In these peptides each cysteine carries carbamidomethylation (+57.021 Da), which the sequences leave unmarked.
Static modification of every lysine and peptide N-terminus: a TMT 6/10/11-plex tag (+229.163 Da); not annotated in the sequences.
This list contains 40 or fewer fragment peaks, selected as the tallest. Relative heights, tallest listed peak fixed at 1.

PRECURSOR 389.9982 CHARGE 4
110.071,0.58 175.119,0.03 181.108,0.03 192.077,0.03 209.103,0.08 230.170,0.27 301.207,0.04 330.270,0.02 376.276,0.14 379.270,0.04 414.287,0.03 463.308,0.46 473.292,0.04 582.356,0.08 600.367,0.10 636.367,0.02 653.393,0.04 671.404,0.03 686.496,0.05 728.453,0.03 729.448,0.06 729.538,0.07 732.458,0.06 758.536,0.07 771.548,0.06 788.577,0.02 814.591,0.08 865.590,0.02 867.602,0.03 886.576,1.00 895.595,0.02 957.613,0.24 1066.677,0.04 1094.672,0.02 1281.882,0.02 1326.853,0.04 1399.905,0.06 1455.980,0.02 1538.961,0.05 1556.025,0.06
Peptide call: ALKDAHSK - near certain, 99%
Precursor error: -1.1 ppm; Bond coverage: 7 of 7; Protein: Keratin, type II cytoskeletal 4 (KRT4, P19013); Protein positions: 393-400; Neutral mass: 1555.964 Da
Fragment ions:
110.071,0.58 [immonium H] 175.119,0.03 [unknown] 181.108,0.03 [internal AH-CO] 192.077,0.03 [unknown] 209.103,0.08 [internal AH] 230.170,0.27 [cleaved tag] 301.207,0.04 [b1] 330.270,0.02 [unknown] 376.276,0.14 [y1] 379.270,0.04 [unknown] 414.287,0.03 [b2] 463.308,0.46 [y2] 473.292,0.04 [internal KD] 582.356,0.08 [y3-H2O] 600.367,0.10 [y3] 636.367,0.02 [unknown] 653.393,0.04 [y4-H2O] 671.404,0.03 [y4] 686.496,0.05 [unknown] 728.453,0.03 [unknown] 729.448,0.06 [unknown] 729.538,0.07 [unknown] 732.458,0.06 [unknown] 758.536,0.07 [unknown] 771.548,0.06 [b3] 788.577,0.02 [unknown] 814.591,0.08 [unknown] 865.590,0.02 [unknown] 867.602,0.03 [unknown] 886.576,1.00 [b4] 895.595,0.02 [unknown] 957.613,0.24 [b5] 1066.677,0.04 [a6] 1094.672,0.02 [b6] 1281.882,0.02 [unknown] 1326.853,0.04 [unknown] 1399.905,0.06 [unknown] 1455.980,0.02 [unknown] 1538.961,0.05 [unknown] 1556.025,0.06 [unknown]

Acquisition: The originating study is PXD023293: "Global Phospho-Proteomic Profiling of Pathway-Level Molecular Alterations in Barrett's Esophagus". Organism: Homo sapiens. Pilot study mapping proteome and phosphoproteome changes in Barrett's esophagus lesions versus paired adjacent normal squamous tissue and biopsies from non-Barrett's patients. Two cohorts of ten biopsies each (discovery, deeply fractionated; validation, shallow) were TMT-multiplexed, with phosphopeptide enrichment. Sample details: material: esophageal biopsy; multiplexed: Barrett's esophagus, paired adjacent normal and non-Barrett's control biopsies. Proteolytic enzyme: trypsin. Acquired on Q Exactive HF-X. The peak lists were processed by MaxQuant, which moves fragments of known charge to their 1+ m/z.